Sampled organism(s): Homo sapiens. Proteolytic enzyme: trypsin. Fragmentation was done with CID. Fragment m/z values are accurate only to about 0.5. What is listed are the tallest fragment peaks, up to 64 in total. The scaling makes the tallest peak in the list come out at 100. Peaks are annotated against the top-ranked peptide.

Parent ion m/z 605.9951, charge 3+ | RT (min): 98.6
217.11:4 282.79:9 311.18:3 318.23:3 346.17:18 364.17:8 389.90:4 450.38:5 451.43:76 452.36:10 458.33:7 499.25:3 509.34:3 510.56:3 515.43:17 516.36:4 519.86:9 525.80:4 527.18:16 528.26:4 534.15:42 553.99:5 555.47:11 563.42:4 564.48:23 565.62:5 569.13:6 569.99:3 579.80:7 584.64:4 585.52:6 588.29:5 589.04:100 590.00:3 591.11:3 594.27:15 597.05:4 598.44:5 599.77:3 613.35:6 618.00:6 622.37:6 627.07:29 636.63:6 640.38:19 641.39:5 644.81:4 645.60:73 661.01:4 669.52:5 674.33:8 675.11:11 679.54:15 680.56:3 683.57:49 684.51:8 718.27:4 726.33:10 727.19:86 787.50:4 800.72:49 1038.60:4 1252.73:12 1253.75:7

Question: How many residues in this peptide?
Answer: 12 residues in total.

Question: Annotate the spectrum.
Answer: y(1) = 451.43 | y(2) = 564.48 | y(2)++ = 282.79 | y(3) = 679.54 | y(4)++ = 389.90 | y(5)++ = 458.33 | y(6)++ = 515.43 | y(7)++ = 589.04 | y(8)++ = 645.60 | y(9)++ = 727.19 | y(10)++ = 800.72 | y(10)+++ = 534.15 | b(2) = 217.11 | b(3) = 364.17 | b(4) = 527.18 | b(5) = 640.38 | b(6) = 787.50 | b(8) = 1038.60 | b(8)++ = 519.86 | b(10) = 1252.73 | b(10)++ = 627.07 | b(11)++ = 683.57 | b(3)-H2O = 346.17 | b(4)-H2O = 509.34 | b(5)-H2O = 622.37 | a(4) = 499.25 | y(1) isotope = 452.36 | b(4) isotope = 528.26 | y(2) isotope = 565.62 | b(5) isotope = 641.39 | y(3) isotope = 680.56 | b(10) isotope = 1253.75

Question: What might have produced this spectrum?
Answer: DTFYIFNHVDIK[TMTpro] (99%)